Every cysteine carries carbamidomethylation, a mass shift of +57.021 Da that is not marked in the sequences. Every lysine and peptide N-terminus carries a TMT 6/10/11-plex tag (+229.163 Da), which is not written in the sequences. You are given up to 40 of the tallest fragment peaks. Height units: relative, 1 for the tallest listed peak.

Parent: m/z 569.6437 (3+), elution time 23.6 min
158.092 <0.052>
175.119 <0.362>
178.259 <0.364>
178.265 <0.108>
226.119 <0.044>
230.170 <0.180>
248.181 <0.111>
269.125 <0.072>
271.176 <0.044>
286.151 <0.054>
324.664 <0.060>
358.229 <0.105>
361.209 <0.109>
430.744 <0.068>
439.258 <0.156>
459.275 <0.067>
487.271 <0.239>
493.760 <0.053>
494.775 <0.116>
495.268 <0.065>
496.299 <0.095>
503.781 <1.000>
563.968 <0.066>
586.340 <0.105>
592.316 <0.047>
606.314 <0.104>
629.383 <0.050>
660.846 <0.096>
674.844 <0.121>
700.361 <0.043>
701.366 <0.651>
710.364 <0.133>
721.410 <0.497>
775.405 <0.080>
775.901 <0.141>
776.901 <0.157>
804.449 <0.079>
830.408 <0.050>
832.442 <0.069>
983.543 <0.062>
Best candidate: QEVDERPQHALR
Posterior probability: 99%
Also possible: none found
Calculated mass: 1705.9063 Da; Precursor mass error: +1.8 ppm; Share of listed intensity explained: 75%; Organism: Cricetulus griseus; Measured neutral mass: 1705.909 Da; Termini: one end was not made by the enzyme
Labelled peaks:
503.781: y8++
701.366: b4
721.410: y6
175.119: y1
487.271: b2
230.170: cleaved tag
439.258: y7++
710.364: b10++
674.844: b9++
494.775: y8-H2O++
361.209: y6++
586.340: b3
358.229: b1
606.314: b8++
496.299: y4
430.744: y7-NH3++
459.275: a2
563.968: precursor-NH3+++
495.268: y8-NH3++
286.151: int(ER)
493.760: b6++
158.092: y1-NH3
830.408: b5
271.176: y2-NH3
226.119: int(PQ)

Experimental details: Source organism: Cricetulus griseus. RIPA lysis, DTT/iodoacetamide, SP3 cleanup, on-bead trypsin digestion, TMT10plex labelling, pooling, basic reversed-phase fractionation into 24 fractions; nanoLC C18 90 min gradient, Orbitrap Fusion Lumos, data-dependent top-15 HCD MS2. The sample: tmt channels: CHO-K1-IgG cells, CHL-YN-IgG cells, lung tissue (triplicates); fraction: 23. Digestion protease: trypsin. Fragment spectra were generated by HCD and measured on Orbitrap Fusion Lumos.